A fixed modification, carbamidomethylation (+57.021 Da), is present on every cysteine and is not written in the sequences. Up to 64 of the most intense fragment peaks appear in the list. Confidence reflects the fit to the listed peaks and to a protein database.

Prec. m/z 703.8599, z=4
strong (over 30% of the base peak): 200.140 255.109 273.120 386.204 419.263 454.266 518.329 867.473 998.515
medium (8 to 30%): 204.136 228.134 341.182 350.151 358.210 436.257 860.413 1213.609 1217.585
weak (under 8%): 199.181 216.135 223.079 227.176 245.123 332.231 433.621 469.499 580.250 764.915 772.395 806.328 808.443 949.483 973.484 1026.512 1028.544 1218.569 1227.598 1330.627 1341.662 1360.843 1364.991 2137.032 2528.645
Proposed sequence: GTNLLGSTQGTKAELEDVMYWVSKGK (90%)
Modified residues: none; Formula: C123H198N32O41S; Calculated monoisotopic mass: 2811.4113 Da; Precursor mass error: -0.3 ppm; Bond coverage: 9 of 25; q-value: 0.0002; Source protein: Putative NAD-dependent alcohol dehydrogenase (adh4, A0A060HUC6); Location: 290-315; Taxon: Nitrososphaera viennensis
Interpreted peaks: y2 (204.136); y3 (332.231); y4 (419.263); y5 (518.329); y7 (867.473); y8 (998.515); y11 (1341.662); b3 (273.120); b4 (386.204); b19 2+ (973.484); y18-NH3 2+ (1026.512); b3-H2O (255.109); a3 (245.123); a4 (358.210); internal-LL-CO (199.181); internal-KA (200.140); internal-SK (216.135); internal-LL (227.176); internal-NL (228.134); internal-YW (350.151)

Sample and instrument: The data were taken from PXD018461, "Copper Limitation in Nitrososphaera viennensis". Taxon: Nitrososphaera viennensis EN76. Conditions of this sample: strain: EN76; material: cells; treatment: copper limitation (TETA chelator); time: 13 days; extract: TRIzol protein extract. Protease for the digest: trypsin. What were the spectra measured on? Q Exactive Plus. Processing: isotope clusters collapsed and converted to charge 1; other peaks left as measured.